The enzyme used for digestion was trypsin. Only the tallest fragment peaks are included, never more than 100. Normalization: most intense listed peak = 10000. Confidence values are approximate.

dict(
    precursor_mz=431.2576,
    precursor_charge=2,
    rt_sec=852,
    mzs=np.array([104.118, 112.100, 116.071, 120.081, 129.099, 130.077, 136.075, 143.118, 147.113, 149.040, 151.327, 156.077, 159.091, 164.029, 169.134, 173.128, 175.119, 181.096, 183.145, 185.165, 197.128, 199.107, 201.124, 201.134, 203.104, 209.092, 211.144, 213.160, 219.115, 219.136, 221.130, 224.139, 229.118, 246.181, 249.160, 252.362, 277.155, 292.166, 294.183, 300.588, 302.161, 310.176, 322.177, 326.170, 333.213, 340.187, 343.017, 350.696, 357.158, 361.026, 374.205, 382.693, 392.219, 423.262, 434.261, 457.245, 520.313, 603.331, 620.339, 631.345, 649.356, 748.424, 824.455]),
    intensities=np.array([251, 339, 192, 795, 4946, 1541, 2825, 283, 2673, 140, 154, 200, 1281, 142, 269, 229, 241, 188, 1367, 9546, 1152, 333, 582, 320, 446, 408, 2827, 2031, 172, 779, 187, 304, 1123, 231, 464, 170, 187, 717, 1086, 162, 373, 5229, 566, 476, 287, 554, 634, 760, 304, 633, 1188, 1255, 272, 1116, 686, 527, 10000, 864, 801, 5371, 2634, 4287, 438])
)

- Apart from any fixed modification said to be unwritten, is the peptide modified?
  No.

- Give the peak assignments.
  [(520.313, "y4"), (185.165, "a2"), (631.345, "y5-H2O"), (310.176, "y2"), (748.424, "y6"), (211.144, "int(PL)"), (136.075, "immonium Y"), (147.113, "y1"), (649.356, "y5"), (213.160, "b2"), (374.205, "int(PLY)"), (229.118, "int(VE)"), (423.262, "y3"), (292.166, "y2-H2O"), (201.124, "int(VE-CO)"), (322.177, "int(EPL-H2O)"), (340.187, "int(EPL)"), (326.170, "int(VEP)"), (249.160, "int(LY-CO)"), (277.155, "int(LY)")]

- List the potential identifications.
  IVEPLYK
Reliability: 0.99

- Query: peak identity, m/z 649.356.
  The ion y5 gives the peak at m/z 649.356; it corresponds to the last 5 residues (EPLYK), charge 1+.

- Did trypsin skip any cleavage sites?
  No.

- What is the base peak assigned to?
  The peak at m/z 520.313 is y4: the last 4 residues (PLYK), charge 1+.

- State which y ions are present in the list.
  y1, y2, y3, y4, y5 and y6.